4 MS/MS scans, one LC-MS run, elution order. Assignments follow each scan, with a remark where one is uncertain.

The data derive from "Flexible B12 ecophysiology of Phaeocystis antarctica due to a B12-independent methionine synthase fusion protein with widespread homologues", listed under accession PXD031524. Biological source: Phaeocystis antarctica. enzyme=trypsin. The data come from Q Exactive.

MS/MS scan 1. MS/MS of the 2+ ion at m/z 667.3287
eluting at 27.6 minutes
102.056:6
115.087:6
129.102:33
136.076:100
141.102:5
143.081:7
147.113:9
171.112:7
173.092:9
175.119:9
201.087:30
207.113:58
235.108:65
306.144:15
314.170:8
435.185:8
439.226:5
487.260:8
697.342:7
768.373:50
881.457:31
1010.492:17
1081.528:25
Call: no reliable match

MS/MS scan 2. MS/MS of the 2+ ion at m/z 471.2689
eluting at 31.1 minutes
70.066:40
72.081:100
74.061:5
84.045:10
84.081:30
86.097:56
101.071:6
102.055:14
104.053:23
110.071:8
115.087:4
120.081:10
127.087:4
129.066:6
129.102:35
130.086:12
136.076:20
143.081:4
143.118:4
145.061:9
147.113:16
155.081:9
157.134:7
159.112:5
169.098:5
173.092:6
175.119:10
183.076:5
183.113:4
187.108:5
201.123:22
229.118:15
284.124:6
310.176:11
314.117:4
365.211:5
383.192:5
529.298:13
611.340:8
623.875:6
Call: VELAPGEVK
ID confidence: tentative
Matched peaks: 70.066 P immonium | 72.081 V immonium | 84.045 E-H2O immonium | 84.081 K-NH3 immonium | 86.097 L/I immonium | 102.055 E immonium | 127.087 int PG-CO | 129.102 y1-H2O | 130.086 y1-NH3 | 147.113 y1 | 155.081 int PG | 169.098 int AP | 201.123 a2 | 229.118 b2 | 284.124 int PGE | 383.192 int PGEV | 529.298 y5

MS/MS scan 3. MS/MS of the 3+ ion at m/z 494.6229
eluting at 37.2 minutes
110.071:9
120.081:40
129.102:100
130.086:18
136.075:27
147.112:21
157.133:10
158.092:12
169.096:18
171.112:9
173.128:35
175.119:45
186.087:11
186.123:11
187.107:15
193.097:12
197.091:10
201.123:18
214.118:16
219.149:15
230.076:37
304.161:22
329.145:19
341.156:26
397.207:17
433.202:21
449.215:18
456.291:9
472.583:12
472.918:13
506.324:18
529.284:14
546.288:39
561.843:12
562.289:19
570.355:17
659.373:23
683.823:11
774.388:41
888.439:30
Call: no reliable match

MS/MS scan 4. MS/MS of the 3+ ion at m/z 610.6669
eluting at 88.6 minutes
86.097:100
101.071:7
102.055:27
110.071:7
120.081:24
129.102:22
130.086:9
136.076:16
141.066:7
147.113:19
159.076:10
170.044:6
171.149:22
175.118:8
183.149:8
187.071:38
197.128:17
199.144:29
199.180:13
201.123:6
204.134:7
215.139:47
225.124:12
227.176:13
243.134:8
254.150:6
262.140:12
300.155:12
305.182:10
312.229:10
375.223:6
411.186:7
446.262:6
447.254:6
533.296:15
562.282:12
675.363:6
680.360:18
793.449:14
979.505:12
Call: unassigned